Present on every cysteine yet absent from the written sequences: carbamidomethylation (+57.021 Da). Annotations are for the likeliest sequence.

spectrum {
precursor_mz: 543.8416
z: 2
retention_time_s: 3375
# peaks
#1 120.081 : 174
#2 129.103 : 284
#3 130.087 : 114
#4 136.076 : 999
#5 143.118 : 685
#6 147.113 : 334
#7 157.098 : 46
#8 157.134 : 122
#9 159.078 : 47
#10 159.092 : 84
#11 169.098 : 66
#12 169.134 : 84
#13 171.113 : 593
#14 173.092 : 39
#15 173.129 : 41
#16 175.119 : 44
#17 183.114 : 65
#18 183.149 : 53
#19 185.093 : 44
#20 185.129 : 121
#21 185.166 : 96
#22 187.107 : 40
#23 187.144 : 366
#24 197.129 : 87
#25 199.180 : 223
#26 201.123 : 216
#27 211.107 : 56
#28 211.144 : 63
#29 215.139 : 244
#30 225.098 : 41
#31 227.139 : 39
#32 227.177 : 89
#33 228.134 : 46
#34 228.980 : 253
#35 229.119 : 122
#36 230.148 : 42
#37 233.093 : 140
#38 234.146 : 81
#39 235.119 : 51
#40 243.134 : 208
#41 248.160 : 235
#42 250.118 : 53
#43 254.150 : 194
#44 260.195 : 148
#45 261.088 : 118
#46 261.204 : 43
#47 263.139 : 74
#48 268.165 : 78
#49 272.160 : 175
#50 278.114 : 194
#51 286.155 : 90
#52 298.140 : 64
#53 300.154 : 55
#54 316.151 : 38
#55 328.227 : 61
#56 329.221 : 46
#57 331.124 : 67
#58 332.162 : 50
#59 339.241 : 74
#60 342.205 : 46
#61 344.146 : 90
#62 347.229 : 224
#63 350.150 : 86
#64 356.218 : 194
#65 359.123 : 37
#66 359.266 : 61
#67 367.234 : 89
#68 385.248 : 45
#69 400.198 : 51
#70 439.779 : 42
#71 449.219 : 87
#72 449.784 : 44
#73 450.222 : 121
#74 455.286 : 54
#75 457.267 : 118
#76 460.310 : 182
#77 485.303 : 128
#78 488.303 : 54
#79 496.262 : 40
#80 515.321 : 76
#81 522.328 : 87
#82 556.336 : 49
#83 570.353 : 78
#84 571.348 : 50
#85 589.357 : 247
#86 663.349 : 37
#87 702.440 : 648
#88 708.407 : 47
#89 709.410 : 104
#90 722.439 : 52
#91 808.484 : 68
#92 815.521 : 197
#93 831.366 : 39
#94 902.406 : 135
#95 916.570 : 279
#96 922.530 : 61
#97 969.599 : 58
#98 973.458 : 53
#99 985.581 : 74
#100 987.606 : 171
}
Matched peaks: 147.113 y1, 248.160 y2, 347.229 y3, 460.310 y4, 589.357 y5, 702.440 y6, 815.521 y7, 916.570 y8, 987.606 y9, 171.113 b2, 272.160 b3, 385.248 b4, 129.103 y1-18, 130.087 y1-17, 230.148 y2-18, 329.221 y3-18, 571.348 y5-18, 449.784 y8-18(2+), 969.599 y9-18, 485.303 y9-18(2+), 254.150 b3-18, 367.234 b4-18, 722.439 b7-18, 143.118 a2, 342.205 int EIV, 356.218 int LIE, 455.286 int IEIV, 457.267 int TLIE
Candidate sequences:
#1 VATLIEIVTK [0.99]
Molecular formula: C50H91N11O15
Calculated mass: 1085.6696 Da
Precursor error: -0.9 ppm
Share of listed intensity explained: 43%
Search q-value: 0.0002
Neutral mass: 1085.669 Da
Order not shown by the fragments: none

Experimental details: Sample details: organism: Metallosphaera javensis; material: whole cells; treatment: none (host monoculture). The digestion used trypsin. Data were collected with HCD fragmentation on Orbitrap Exploris 480.